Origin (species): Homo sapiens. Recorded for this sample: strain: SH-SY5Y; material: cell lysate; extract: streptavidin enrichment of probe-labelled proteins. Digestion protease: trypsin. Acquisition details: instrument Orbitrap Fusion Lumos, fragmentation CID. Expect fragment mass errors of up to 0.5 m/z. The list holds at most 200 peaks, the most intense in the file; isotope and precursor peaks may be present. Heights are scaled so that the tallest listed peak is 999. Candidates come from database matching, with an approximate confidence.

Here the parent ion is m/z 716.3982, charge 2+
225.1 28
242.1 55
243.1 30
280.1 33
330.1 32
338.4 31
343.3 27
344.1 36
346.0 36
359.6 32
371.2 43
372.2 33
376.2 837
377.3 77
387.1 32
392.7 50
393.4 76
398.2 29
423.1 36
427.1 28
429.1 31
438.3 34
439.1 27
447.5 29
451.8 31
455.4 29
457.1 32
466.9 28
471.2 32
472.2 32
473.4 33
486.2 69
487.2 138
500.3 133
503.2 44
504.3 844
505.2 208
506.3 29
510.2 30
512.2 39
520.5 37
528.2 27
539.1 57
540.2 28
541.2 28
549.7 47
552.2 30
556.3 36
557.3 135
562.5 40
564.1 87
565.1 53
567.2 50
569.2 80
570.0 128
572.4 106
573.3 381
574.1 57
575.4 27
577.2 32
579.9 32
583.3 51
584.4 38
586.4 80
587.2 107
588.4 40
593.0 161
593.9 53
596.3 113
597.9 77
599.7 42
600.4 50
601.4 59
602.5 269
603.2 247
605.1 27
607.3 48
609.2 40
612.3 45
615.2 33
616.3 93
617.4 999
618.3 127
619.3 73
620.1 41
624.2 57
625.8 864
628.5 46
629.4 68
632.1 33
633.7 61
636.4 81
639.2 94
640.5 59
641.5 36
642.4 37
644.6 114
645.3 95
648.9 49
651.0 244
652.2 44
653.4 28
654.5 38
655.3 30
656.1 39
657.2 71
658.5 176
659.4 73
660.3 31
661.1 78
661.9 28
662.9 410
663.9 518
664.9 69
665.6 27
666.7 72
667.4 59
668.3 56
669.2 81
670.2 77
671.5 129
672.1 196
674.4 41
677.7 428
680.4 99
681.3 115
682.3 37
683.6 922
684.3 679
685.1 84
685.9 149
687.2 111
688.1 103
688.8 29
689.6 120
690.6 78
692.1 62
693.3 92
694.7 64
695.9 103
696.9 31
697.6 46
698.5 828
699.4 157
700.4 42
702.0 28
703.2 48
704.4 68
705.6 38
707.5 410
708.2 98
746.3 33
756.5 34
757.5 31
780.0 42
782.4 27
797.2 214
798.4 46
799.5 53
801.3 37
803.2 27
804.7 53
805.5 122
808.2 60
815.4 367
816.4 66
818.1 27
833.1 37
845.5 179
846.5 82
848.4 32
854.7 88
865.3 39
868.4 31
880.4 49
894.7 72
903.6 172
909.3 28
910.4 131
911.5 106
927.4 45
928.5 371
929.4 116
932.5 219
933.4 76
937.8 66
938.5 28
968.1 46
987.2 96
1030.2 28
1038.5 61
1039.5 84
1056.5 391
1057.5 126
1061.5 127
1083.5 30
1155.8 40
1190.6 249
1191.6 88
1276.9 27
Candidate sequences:
#1 LQEESEVLQK(tmt) (99%)
PTMs: a TMT 6/10/11-plex tag on K10
Elemental formula: C59[13C]4H107N14[15N]O22
Intensity explained: 35%
Source protein: Queuine tRNA-ribosyltransferase accessory subunit 2 (QTRT2, Q9H974)
Marked peaks: b2-17 at 225.1; b2 at 242.1; b3 at 371.2; y1 at 376.2; y1 iso1 at 377.3; a4 at 472.2; b4 at 500.3; y2 at 504.3; y2 iso1 at 505.2; b5-18 at 569.2; b5 at 587.2; b5 iso1 at 588.4; y3 at 617.4; y3 iso1 at 618.3; y4-18 at 698.5; p-18(2+) at 707.5; b7 at 815.4; b7 iso1 at 816.4; y5 at 845.5; y5 iso1 at 846.5; b8-18 at 910.4; b8 at 928.5; b8 iso1 at 929.4; y6 at 932.5; y6 iso1 at 933.4; b9-18 at 1038.5; b9-17 at 1039.5; b9 at 1056.5; b9 iso1 at 1057.5; y7 at 1061.5; y8 at 1190.6; y8 iso1 at 1191.6